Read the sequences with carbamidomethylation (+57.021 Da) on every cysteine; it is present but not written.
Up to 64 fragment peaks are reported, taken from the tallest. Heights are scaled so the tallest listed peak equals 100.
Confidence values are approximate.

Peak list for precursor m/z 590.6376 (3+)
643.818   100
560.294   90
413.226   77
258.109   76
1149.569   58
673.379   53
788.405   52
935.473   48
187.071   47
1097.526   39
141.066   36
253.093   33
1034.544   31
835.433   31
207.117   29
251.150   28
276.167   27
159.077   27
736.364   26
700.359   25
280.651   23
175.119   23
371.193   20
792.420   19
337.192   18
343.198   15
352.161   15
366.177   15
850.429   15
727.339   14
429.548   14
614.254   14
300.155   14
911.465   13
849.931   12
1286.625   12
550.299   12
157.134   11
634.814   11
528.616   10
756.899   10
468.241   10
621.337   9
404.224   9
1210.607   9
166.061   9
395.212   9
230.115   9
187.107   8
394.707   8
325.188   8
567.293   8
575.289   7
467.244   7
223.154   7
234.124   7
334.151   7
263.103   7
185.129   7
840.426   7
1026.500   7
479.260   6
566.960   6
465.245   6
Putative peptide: ADALLHDVFDLFHTR [99%]
Modifications: none; Chemical formula: C81H120N22O23; Calculated mass: 1768.8897 Da; Precursor error: +0.7 ppm; Backbone bonds with an ion: 14 of 14; Residues whose order the peaks leave open: none
Labelled peaks:
643.818   100 y10++
560.294   90 y4+
413.226   77 y3+
258.109   76 b3+
1149.569   58 y9+
673.379   53 y5+
788.405   52 y6+
935.473   48 y7+
187.071   47 b2+
1097.526   39 b10+
141.066   36 n/a
253.093   33 internal-HD
1034.544   31 y8+
835.433   31 b8+
207.117   29 y3++
251.150   28 internal-LH
276.167   27 y2+
159.077   27 a2+
736.364   26 b7+
700.359   25 y11++
280.651   23 y4++
175.119   23 y1+
371.193   20 b4+
792.420   19 y13++
337.192   18 y5++
343.198   15 a4+
352.161   15 internal-HDV
366.177   15 internal-LHD
850.429   15 y14++ isotope
727.339   14 n/a
429.548   14 n/a
614.254   14 n/a
300.155   14 internal-DAL
911.465   13 n/a
849.931   12 y14++
1286.625   12 y10+
550.299   12 n/a
157.134   11 internal-AL-CO
634.814   11 y10-H2O++
528.616   10 y13+++
756.899   10 y12++
468.241   10 y7++
621.337   9 b6+
404.224   9 n/a
1210.607   9 b11+
166.061   9 n/a
395.212   9 y3-H2O+
230.115   9 a3+
187.107   8 n/a
394.707   8 y6++
325.188   8 n/a
567.293   8 y14+++ isotope
575.289   7 y9++
467.244   7 n/a
223.154   7 internal-LH-CO
234.124   7 n/a
334.151   7 n/a
263.103   7 internal-FD
185.129   7 internal-AL
840.426   7 n/a
1026.500   7 n/a
479.260   6 internal-LLHD
566.960   6 y14+++
465.245   6 internal-LHDV

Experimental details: Sampled organism(s): Methylocystis hydrogenophila. Experimental condition: strain: SC2; material: cells. Enzyme used for proteolysis: trypsin. The instrument used was Q Exactive.